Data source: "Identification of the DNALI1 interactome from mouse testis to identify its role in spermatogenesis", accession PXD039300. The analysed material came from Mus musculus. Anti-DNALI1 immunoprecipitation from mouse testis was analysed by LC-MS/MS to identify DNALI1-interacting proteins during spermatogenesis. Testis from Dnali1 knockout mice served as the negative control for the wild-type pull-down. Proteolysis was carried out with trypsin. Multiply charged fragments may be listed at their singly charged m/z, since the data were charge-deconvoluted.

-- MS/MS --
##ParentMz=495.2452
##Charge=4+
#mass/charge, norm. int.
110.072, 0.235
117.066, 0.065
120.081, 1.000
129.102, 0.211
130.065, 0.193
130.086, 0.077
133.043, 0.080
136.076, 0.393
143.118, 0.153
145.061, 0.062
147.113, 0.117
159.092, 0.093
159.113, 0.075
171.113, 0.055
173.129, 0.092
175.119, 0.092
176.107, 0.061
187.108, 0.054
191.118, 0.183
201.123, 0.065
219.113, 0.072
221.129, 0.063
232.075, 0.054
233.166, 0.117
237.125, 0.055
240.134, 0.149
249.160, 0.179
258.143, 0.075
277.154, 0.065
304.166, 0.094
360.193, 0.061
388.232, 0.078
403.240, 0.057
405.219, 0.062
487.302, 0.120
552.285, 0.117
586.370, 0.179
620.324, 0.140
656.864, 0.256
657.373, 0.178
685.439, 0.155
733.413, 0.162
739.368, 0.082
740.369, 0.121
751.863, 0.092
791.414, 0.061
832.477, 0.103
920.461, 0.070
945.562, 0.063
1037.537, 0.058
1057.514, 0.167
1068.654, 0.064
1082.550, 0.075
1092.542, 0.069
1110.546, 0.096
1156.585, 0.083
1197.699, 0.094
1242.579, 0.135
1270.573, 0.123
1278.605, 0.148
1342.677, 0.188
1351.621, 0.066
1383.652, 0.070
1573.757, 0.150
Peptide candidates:
1. GSLFAC(cam)SVVHEGLHNHLT: 99%
Chemical formula: C86H132N26O26S
Calculated mass: 1976.9527 Da
Bonds covered: 9 of 17
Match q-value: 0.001
Termini: one end was not made by the enzyme
Order not shown by the fragments: G1-S2, S7-V8, G12-T18
Labelled peaks:
* 110.072 = imm(H)
* 117.066 = a2
* 120.081 = imm(F)
* 133.043 = imm(C(cam))
* 145.061 = b2
* 240.134 = b3-H2O
* 258.143 = b3
* 405.219 = b4
* 751.863 = y13^2+
* 791.414 = y7
* 920.461 = y8
* 1057.514 = y9
* 1156.585 = y10
* 1342.677 = y12
* 1573.757 = y14